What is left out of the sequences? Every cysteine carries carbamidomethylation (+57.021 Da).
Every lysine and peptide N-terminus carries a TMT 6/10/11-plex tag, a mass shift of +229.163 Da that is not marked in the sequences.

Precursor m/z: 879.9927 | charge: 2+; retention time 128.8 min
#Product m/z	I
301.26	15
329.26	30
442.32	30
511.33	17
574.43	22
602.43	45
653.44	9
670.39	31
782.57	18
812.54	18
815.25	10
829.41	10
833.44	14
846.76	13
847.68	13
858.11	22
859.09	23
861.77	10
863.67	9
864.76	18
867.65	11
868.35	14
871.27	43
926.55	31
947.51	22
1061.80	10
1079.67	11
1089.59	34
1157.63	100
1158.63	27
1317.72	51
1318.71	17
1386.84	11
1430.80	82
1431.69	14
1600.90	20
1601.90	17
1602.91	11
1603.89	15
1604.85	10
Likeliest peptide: VLCPINYPLSPTR
Estimated confidence: 99%
Competing matches: -
Modifications: only the fixed ones
Elemental formula: C77[13C]4H132N19[15N]O21S
Share of listed intensity explained: 70%
Cleavages seen: 7 of 12
Measured neutral mass: 1757.971 Da
Residues whose order the peaks leave open: P4-I5, P8-S10, P11-R13
Peak assignments: 301.26 a1; 329.26 b1; 442.32 b2; 574.43 a3; 602.43 b3; 653.44 y6-NH3; 670.39 y6; 812.54 b5; 833.44 y7; 871.27 prec-H2O^2; 926.55 b6; 947.51 y8; 1089.59 b7; 1157.63 y10; 1158.63 y10 13C; 1317.72 y11; 1318.71 y11 13C; 1386.84 b10; 1430.80 y12; 1431.69 y12 13C

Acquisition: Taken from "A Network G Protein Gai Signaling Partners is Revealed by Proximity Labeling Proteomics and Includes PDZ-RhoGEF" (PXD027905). Source species: Homo sapiens. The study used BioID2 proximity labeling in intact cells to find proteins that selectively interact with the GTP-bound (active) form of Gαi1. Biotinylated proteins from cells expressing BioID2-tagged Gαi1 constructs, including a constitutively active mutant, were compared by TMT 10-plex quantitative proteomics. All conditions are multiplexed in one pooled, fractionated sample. Protein cleavage by trypsin. MS2 spectra: CID, acquired on Orbitrap Fusion. Fragment tolerance: 0.5 m/z.